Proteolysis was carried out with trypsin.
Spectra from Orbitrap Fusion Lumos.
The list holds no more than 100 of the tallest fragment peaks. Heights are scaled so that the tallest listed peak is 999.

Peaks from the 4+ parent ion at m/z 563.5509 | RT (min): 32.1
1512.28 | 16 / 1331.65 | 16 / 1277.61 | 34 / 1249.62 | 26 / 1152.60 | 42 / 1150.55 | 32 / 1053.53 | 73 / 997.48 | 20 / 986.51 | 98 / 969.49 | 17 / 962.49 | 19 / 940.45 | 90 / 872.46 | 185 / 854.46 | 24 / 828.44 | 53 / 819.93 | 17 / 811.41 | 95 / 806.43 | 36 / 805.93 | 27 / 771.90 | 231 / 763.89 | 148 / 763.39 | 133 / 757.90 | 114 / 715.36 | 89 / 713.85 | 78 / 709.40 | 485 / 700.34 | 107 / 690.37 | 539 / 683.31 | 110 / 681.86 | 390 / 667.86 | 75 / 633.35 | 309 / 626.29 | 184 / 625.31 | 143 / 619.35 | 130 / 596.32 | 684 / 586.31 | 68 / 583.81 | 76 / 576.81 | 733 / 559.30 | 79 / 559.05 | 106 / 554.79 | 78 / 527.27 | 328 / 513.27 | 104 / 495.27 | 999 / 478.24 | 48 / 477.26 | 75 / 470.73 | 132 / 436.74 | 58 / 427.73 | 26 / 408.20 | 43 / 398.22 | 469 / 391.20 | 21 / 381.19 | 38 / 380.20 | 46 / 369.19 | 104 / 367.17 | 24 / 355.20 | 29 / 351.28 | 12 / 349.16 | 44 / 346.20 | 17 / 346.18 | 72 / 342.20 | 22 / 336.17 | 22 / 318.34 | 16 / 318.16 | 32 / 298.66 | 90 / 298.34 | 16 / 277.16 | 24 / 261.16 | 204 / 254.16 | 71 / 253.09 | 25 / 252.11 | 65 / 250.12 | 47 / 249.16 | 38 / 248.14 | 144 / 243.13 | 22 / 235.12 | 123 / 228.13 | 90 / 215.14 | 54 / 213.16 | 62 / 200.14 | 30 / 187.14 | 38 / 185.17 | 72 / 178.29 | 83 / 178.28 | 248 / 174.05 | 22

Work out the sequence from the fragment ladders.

Precursor m/z 563.5509 at 4+ works out to 2250.174 Da neutral mass.

y ladder from the C-terminus, baseline water + proton = 19.018:
y2 261.16: +242.14 = perhaps E + L/I, or K + N (order unknown)
y3 398.22: +137.06 = H
y4 495.27: +97.05 = P
y5 596.32: +101.05 = T
y6 709.40: +113.08 = L/I
y7 872.46: +163.06 = Y
y8 986.51: +114.05 = N
Interval from the last y ion to the full peptide (MH+): 1264.67 = an open gap

From the N-terminus, the b series, with one proton (1.007) as its origin:
b2 254.16: +253.15 = perhaps P + R (order unknown)
b3 369.19: +115.03 = D
b5 626.29: +257.10 = perhaps A + W, or C(+57.02) + P, or E + Q (order unknown)
b6 683.31: +57.02 = G
b7 811.41: +128.10 = K
b8 940.45: +129.04 = E
b9 1053.53: +113.08 = L/I
b10 1152.60: +99.07 = V

The complement of y 986.51 lies 113.08 from b 1152.60: L/I

What the steps support is <253.15>D<257.10>GKELVLNYLTPH<242.14>; they leave the rest open. Leu and Ile weigh the same, so both are written L.

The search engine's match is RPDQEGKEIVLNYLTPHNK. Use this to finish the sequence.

The gap of 253.15 is RP, calculated 253.154.
The gap of 257.10 is QE, calculated 257.101.
The gap of 242.14 is NK, calculated 242.138.
The peptide's calculated mass is 2250.176 Da.

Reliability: firm
Ions assigned: 495.27 -> y4; 576.81 -> b10²⁺; 596.32 -> y5; 690.37 -> b12²⁺; 709.40 -> y6; 398.22 -> y3; 681.86 -> b12-NH3²⁺; 527.27 -> b9²⁺; 633.35 -> b11²⁺; 771.90 -> b13²⁺; 261.16 -> y2; 872.46 -> y7; 626.29 -> b5; 763.89 -> b13-NH3²⁺ isotope; 248.14 -> y4²⁺; 763.39 -> b13-NH3²⁺; 470.73 -> b8²⁺; 235.12 -> internal PH; 683.31 -> b6; 559.05 -> prec-H2O⁴⁺; 369.19 -> b3; 986.51 -> y8; 811.41 -> b7; 298.66 -> y5²⁺; 940.45 -> b8; 228.13 -> internal LN; 559.30 -> prec-NH3⁴⁺; 477.26 -> y4-H2O; 1053.53 -> b9; 185.17 -> internal IV-CO; 254.16 -> b2; 586.31 -> b15³⁺; 252.11 -> internal HN; 213.16 -> internal IV; 436.74 -> y7²⁺; 215.14 -> internal LT; 828.44 -> b14²⁺; 478.24 -> y4-NH3; 380.20 -> y3-H2O; 349.16 -> internal PHN; 1152.60 -> b10; 381.19 -> y3-NH3; 249.16 -> internal YL-CO; 187.14 -> internal LT-CO; 318.16 -> internal TPH-H2O; 200.14 -> internal LN-CO; 355.20 -> y6²⁺; 427.73 -> y7-H2O²⁺; 277.16 -> internal YL; 854.46 -> y7-H2O; 336.17 -> internal TPH; 243.13 -> internal EI; 342.20 -> internal EIV; 391.20 -> internal LNY; 969.49 -> y8-NH3; 346.20 -> y6-H2O²⁺; 819.93 -> b14-NH3²⁺